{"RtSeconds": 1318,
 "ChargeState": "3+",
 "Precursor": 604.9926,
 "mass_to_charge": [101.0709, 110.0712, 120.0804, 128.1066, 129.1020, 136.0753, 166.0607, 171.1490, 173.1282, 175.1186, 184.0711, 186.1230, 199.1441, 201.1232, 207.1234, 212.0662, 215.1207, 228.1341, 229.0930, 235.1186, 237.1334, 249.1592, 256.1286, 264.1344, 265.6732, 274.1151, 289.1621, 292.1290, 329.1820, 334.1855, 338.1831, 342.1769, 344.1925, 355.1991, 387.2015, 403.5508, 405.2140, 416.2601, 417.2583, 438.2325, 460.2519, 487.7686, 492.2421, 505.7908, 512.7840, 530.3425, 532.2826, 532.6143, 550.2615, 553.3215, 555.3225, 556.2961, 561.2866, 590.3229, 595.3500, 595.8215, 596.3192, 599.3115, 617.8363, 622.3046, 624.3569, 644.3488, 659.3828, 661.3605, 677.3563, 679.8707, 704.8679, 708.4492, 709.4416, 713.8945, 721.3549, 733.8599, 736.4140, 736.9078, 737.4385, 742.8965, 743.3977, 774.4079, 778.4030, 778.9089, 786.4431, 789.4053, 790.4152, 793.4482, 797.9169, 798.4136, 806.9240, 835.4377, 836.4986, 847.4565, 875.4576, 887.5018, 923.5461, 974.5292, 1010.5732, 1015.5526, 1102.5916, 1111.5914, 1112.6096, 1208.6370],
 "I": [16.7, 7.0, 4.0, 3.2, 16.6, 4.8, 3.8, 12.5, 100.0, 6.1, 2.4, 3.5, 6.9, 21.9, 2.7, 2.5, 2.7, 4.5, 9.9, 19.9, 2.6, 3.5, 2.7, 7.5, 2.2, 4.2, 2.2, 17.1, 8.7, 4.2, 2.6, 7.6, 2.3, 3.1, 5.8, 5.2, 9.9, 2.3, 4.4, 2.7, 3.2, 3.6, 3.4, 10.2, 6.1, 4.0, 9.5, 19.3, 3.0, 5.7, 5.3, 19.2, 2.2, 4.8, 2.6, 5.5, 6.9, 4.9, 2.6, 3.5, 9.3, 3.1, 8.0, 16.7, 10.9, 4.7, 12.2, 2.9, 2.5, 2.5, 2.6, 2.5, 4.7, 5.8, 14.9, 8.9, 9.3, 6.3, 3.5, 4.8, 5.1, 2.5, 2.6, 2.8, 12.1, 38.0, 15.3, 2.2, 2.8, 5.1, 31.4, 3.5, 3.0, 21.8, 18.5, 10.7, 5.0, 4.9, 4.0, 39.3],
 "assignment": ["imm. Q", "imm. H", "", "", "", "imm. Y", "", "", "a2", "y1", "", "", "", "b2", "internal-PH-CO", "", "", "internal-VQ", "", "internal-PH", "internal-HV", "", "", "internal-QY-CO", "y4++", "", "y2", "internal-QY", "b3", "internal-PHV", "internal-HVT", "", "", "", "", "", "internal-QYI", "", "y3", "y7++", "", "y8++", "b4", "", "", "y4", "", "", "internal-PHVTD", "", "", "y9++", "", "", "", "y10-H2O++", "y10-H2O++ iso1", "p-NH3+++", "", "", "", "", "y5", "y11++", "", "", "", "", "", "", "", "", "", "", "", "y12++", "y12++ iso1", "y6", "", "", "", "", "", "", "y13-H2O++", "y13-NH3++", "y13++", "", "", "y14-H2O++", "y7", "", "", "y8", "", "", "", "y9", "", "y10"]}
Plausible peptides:
- TVQYIPHVTDEIKNR [99%]
PTMs: none
Mass error: +1.6 ppm
Share of listed intensity explained: 61%
Bond coverage: 13 of 14
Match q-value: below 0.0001
Source protein: CTP synthase (pyrG, B2ULX0)
Species: Akkermansia muciniphila
Observed mass: 1811.956 Da
Probably co-isolated: VVSSVLAHAGLR (2+, m/z 604.86): 199.1441: b2 | 416.2601: y4 | 553.3215: y5 | 624.3569: y6 | 737.4385: y7 | 923.5461: y9 | 1010.5732: y10

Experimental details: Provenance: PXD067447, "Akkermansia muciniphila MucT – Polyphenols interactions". The sample was sourced from Akkermansia muciniphila ATCC BAA-835. enzyme=trypsin. Data were collected with HCD fragmentation on Orbitrap Exploris 480.